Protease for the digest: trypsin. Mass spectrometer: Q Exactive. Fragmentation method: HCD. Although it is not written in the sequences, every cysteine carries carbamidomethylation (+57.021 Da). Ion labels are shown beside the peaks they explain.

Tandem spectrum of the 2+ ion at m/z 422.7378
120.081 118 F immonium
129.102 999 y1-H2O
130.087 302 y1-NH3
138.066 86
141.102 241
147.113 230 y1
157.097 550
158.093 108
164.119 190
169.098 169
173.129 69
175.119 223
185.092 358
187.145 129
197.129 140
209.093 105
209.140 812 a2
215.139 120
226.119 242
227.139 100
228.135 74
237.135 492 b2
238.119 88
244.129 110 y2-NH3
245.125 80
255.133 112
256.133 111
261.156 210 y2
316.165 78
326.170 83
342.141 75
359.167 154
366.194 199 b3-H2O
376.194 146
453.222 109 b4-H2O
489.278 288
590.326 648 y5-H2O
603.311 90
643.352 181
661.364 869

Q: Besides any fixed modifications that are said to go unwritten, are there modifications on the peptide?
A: Modifications to report: none.

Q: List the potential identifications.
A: HVFSLNK
Chance of being right: 95%

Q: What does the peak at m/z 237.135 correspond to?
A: m/z 237.135 = b2; the first 2 residues (HV), charge 1+.

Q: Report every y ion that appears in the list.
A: y1 and y2.

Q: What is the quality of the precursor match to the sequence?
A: The computed m/z is 422.7374; the error is therefore +0.9 ppm.

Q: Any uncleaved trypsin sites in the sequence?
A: There are none.